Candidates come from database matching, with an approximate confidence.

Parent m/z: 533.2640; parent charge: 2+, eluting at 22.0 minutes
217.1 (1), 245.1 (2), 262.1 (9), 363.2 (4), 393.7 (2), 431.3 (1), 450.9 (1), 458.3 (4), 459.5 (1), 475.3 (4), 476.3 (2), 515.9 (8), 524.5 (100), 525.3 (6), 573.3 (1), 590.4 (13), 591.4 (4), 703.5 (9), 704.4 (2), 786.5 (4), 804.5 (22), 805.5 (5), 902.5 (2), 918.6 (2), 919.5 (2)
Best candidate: FNTIDQAEK
Confidence: 99%
Elemental formula: C46H72N12O17
Error: -0.4 ppm
Matched intensity: 87%
Peak annotations: {"245.1": "b2-NH3", "262.1": "b2", "363.2": "b3", "475.3": "y4", "524.5": "prec-H2O^2+", "590.4": "y5", "591.4": "b5", "703.5": "y6", "704.4": "y6 isotope", "786.5": "y7-H2O", "804.5": "y7", "805.5": "y7 isotope", "902.5": "b8-NH3", "919.5": "b8"}

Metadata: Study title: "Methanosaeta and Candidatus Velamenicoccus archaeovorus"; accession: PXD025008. Sample conditions: run type: fraction series; organism: Methanosaeta and Candidatus Velamenicoccus archaeovorus (enrichment culture); material: cells; medium: methanogenic medium with limonene as carbon source; fraction: gel slice 10. Proteolytic enzyme: trypsin. Setup: LTQ Orbitrap Velos, CID. Fragment m/z values are accurate only to about 0.5.